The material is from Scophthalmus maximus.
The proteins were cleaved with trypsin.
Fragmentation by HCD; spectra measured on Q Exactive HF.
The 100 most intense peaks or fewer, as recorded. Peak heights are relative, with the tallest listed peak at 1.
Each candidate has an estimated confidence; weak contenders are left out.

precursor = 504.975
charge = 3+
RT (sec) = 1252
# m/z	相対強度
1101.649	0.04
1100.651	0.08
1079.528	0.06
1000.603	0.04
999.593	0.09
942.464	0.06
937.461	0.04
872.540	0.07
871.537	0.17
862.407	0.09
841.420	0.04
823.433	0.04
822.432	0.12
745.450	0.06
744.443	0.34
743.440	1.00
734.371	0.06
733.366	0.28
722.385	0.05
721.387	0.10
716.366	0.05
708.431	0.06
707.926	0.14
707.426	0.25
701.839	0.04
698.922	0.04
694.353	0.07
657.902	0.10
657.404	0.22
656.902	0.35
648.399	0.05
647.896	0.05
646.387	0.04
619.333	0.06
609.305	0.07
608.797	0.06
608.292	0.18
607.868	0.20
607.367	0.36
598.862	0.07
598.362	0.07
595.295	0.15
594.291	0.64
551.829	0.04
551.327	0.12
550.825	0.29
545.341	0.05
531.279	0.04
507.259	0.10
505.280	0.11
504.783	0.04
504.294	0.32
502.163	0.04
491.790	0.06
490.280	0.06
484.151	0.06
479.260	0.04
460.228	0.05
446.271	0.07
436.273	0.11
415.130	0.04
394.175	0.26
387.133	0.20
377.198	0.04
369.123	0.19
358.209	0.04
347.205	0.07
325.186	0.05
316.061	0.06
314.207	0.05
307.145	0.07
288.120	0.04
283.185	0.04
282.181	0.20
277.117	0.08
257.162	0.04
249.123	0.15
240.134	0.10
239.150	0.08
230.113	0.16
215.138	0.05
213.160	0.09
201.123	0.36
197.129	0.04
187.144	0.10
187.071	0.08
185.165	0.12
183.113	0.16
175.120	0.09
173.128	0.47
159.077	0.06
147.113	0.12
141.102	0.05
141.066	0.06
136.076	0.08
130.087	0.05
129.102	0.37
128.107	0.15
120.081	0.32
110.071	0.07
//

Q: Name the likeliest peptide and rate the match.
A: {"VTVLTQKPTVVTAR": 0.99}

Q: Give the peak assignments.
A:
* 175.12 = y1
* 347.21 = y3
* 446.27 = y4
* 545.34 = y5
* 646.39 = y6
* 743.44 = y7
* 871.54 = y8
* 436.27 = y8(2+)
* 999.59 = y9
* 1100.65 = y10
* 550.83 = y10(2+)
* 607.37 = y11(2+)
* 656.90 = y12(2+)
* 707.43 = y13(2+)
* 201.12 = b2
* 491.79 = y9-17(2+)
* 598.36 = y11-18(2+)
* 647.90 = y12-18(2+)
* 183.11 = b2-18
* 282.18 = b3-18
* 173.13 = a2
* 185.17 = int. VL-28
* 187.14 = int. LT-28
* 197.13 = int. LT-18
* 213.16 = int. VL
* 215.14 = int. LT
* 230.11 = int. TQ
* 257.16 = int. QK
* 314.21 = int. TVL
* 358.21 = int. TQK
* 283.19 = b3-18 isotope
* 551.33 = y10(2+) isotope
* 551.83 = y10(2+) 2nd isotope
* 598.86 = y11-18(2+) isotope
* 607.87 = y11(2+) isotope
* 648.40 = y12-18(2+) isotope
* 657.40 = y12(2+) isotope
* 657.90 = y12(2+) 2nd isotope
* 707.93 = y13(2+) isotope
* 708.43 = y13(2+) 2nd isotope
* 744.44 = y7 isotope
* 745.45 = y7 2nd isotope
* 872.54 = y8 isotope
* 1000.60 = y9 isotope
* 1101.65 = y10 isotope

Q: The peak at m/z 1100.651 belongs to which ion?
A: Ion: y10. m/z: 1100.651. Corresponds to the last 10 residues (TQKPTVVTAR), charge 1+.

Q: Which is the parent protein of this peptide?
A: Ig-like domain-containing protein (F2P81_015056, A0A6A4SC73), residues 141 to 154 (other genes whose proteins hold it: 1).